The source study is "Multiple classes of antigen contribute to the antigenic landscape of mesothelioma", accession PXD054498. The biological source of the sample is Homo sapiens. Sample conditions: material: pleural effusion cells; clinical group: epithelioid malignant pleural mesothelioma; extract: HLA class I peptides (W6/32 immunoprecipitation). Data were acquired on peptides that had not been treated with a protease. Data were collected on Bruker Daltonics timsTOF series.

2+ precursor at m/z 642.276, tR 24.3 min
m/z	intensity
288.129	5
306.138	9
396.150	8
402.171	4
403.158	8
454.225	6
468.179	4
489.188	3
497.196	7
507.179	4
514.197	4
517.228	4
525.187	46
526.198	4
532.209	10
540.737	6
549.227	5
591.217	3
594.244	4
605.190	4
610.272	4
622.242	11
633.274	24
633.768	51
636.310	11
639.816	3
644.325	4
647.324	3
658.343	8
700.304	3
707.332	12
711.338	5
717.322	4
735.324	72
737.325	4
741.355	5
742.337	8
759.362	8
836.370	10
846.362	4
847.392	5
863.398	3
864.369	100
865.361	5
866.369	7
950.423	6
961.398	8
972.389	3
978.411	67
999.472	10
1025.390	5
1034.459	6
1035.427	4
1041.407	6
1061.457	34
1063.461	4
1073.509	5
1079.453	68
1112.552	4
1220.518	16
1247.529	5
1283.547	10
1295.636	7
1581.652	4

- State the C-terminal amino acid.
  The residue is tryptophan (W).

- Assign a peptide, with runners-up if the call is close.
  1. HEEEPLENTW [near certain]

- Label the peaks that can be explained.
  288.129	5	y2-H2O
306.138	9	y2
396.150	8	b3
402.171	4	y3-H2O
403.158	8	y3-NH3
454.225	6	internal PLEN
468.179	4	unknown
489.188	3	unknown
497.196	7	a4
507.179	4	b4-H2O
514.197	4	unknown
517.228	4	unknown
525.187	46	b4
526.198	4	b4 M+1
532.209	10	unknown
540.737	6	unknown
549.227	5	y4
591.217	3	unknown
594.244	4	a5
605.190	4	unknown
610.272	4	unknown
622.242	11	b5
633.274	24	precursor-H2O++
633.768	51	precursor-NH3++
636.310	11	unknown
639.816	3	unknown
644.325	4	unknown
647.324	3	unknown
658.343	8	unknown
700.304	3	unknown
707.332	12	a6
711.338	5	unknown
717.322	4	b6-H2O
735.324	72	b6
737.325	4	unknown
741.355	5	y6-H2O
742.337	8	y6-NH3
759.362	8	y6
836.370	10	a7
846.362	4	b7-H2O
847.392	5	unknown
863.398	3	unknown
864.369	100	b7
865.361	5	b7 M+1
866.369	7	unknown
950.423	6	a8
961.398	8	unknown
972.389	3	unknown
978.411	67	b8
999.472	10	unknown
1025.390	5	unknown
1034.459	6	unknown
1035.427	4	unknown
1041.407	6	unknown
1061.457	34	b9-H2O
1063.461	4	unknown
1073.509	5	unknown
1079.453	68	b9
1112.552	4	unknown
1220.518	16	unknown
1247.529	5	unknown
1283.547	10	precursor
1295.636	7	unknown
1581.652	4	unknown

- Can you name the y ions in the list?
  y2, y4 and y6.